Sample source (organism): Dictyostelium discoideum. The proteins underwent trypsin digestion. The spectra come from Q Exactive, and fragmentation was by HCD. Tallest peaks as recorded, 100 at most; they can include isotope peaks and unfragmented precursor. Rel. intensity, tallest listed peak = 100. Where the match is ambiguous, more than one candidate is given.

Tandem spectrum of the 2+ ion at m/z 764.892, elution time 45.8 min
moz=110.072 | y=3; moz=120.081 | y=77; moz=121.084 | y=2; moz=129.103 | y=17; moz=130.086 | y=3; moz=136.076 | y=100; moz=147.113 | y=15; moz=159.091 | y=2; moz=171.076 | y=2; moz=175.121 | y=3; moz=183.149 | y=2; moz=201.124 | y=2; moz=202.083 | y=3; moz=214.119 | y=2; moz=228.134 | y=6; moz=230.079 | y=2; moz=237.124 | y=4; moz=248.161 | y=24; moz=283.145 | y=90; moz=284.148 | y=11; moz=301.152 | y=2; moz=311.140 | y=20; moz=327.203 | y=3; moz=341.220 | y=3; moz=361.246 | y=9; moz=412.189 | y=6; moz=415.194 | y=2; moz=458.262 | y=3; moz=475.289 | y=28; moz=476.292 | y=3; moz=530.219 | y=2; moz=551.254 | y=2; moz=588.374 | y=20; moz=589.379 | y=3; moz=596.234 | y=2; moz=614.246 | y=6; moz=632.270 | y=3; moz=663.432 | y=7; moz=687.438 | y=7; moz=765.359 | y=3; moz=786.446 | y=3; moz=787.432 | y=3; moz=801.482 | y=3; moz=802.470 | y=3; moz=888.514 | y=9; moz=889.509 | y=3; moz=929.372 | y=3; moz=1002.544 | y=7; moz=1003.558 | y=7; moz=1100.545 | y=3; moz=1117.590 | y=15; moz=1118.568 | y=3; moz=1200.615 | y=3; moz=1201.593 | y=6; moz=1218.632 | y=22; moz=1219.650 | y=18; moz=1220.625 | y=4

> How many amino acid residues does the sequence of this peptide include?
It has 13 residues.

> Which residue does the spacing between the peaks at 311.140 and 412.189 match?
The two peaks differ by 101.049; this matches threonine (T), residue mass 101.048.

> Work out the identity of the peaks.
mz,ion
147.113,y1
248.161,y2
361.246,y3
475.289,y4
588.374,y5
687.438,y6
801.482,y7
888.514,y8
1117.590,y10
1218.632,y11
311.140,b2
412.189,b3
129.103,y1-H2O
130.086,y1-NH3
458.262,y4-NH3
1200.615,y11-H2O
283.145,a2
202.083,internal NS
214.119,internal NV
228.134,internal IN
230.079,internal DN
301.152,internal SNV
327.203,internal NVI
341.220,internal INL
415.194,internal NSNV
120.081,F immonium
136.076,Y immonium
121.084,F immonium M+1
284.148,a2 M+1
476.292,y4 M+1
589.379,y5 M+1

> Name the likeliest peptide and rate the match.
FYTDNSNVINLTK
Confidence: secure